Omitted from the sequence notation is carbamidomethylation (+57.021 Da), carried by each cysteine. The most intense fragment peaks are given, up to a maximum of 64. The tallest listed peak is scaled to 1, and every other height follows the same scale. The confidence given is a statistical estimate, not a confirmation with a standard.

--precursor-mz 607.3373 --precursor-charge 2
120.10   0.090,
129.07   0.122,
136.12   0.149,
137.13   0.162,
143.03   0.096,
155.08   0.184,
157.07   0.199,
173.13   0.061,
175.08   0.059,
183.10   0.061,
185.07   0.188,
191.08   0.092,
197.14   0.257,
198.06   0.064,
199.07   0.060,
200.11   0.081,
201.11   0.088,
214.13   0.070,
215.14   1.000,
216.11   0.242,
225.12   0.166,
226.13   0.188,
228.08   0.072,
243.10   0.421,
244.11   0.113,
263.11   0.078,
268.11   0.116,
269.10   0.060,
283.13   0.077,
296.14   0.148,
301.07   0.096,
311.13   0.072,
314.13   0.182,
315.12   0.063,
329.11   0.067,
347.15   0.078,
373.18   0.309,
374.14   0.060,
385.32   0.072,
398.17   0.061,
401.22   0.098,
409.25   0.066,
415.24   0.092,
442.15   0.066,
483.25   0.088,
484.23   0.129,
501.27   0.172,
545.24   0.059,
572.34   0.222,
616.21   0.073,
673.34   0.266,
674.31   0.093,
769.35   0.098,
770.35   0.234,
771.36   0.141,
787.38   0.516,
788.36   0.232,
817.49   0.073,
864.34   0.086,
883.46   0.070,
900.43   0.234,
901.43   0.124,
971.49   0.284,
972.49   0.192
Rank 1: ELALNTAQFAK(+8)
ID confidence: firm
Calculated monoisotopic mass: 1212.6594 Da
Error: +0.5 ppm
Bonds covered: 9 of 10
Source protein: Sorting nexin-1 (SNX1, Q13596)
Residues: 339-349
Organism: Homo sapiens
Observed mass: 1212.660 Da
Assigned peaks:
  120.10 F immonium
  137.13 y1-H2O
  155.08 y1
  215.14 a2
  225.12 b2-H2O
  226.13 y2
  243.10 b2
  296.14 b3-H2O
  314.13 b3
  373.18 y3
  374.14 y3 isotope
  409.25 b4-H2O
  483.25 y4-H2O
  484.23 y4-NH3
  501.27 y4
  572.34 y5
  673.34 y6
  674.31 y6 isotope
  769.35 y7-H2O
  770.35 y7-NH3
  771.36 y7-NH3 isotope
  787.38 y7
  788.36 y7 isotope
  883.46 y8-NH3
  900.43 y8
  901.43 y8 isotope
  971.49 y9
  972.49 y9 isotope

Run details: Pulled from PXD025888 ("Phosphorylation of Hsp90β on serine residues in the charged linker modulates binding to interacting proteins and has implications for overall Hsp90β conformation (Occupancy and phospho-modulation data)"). Biological source: Homo sapiens. For these measurements the instrument was Orbitrap Fusion. Expect fragment mass errors of up to 0.5 m/z.